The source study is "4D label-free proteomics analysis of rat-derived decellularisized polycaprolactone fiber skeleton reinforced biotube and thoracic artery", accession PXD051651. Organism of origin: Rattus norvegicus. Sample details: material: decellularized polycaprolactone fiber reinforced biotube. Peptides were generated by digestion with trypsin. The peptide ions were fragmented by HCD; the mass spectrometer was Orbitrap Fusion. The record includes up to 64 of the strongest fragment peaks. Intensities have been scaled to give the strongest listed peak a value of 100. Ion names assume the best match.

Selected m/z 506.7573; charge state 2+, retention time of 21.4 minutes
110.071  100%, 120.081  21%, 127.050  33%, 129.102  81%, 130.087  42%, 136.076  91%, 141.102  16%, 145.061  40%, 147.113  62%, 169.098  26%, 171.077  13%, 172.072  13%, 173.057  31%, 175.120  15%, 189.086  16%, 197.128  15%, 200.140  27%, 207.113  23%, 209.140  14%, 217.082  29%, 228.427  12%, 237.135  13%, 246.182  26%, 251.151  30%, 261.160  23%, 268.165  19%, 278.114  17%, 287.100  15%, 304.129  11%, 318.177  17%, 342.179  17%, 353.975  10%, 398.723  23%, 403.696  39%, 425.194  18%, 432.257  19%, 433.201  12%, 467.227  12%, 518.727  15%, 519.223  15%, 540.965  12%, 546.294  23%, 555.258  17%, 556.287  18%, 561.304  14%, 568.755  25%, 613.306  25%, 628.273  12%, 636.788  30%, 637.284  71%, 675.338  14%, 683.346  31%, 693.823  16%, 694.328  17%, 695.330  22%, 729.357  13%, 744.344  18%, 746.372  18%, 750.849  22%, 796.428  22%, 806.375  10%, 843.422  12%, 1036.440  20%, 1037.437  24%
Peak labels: 147.113 y1 +K, 261.160 y2 +N, 318.177 y3 +G, 433.201 y4 +D, 546.294 y5 +L, 683.346 y6 +H, 342.179 y6++, 796.428 y7 +L, 398.723 y7++, 217.082 b2 +SE, 467.227 b4 +LH, 695.330 b6 +LD, 129.102 y1-H2O, 130.087 y1-NH3, 425.194 b8-NH3++, 189.086 a2, 287.100 int DGN, 110.071 imm. H
Proposed peptide: SELHLDGNK [99%]
Modifications: none
Error: +1.5 ppm
Explained intensity: 36%
Measured neutral mass: 1011.500 Da
Cleavage: one end was not made by the enzyme
Residues whose order the peaks leave open: S1-E2